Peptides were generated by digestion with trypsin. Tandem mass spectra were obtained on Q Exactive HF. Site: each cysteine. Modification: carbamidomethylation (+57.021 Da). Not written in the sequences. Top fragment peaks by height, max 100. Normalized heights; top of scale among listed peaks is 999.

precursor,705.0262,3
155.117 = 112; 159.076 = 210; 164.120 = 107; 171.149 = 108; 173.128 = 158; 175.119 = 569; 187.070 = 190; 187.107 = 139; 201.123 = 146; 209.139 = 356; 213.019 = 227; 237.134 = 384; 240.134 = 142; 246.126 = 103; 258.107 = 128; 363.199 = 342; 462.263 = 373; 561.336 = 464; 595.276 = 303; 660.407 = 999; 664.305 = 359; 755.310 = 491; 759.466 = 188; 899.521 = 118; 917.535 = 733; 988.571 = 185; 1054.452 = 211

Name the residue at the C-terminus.
That is arginine (R).

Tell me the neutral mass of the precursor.
2112.057 Da. Working: subtract the proton mass 1.00728 from the m/z, then multiply by 3.

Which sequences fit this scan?
HVETQCLADAAGTVVVVSTR, probability 0.99

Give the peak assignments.
- int. GT, 159.076
- int. TV-CO, 173.128
- y1, 175.119
- int. AD, 187.070
- int. VS, 187.107
- int. TV, 201.123
- a2, 209.139
- b2, 237.134
- int. ADA, 258.107
- y3, 363.199
- y4, 462.263
- y5, 561.336
- b5, 595.276
- y6, 660.407
- b6, 755.310
- y7, 759.466
- y9-H2O, 899.521
- y9, 917.535
- y10, 988.571
- b9, 1054.452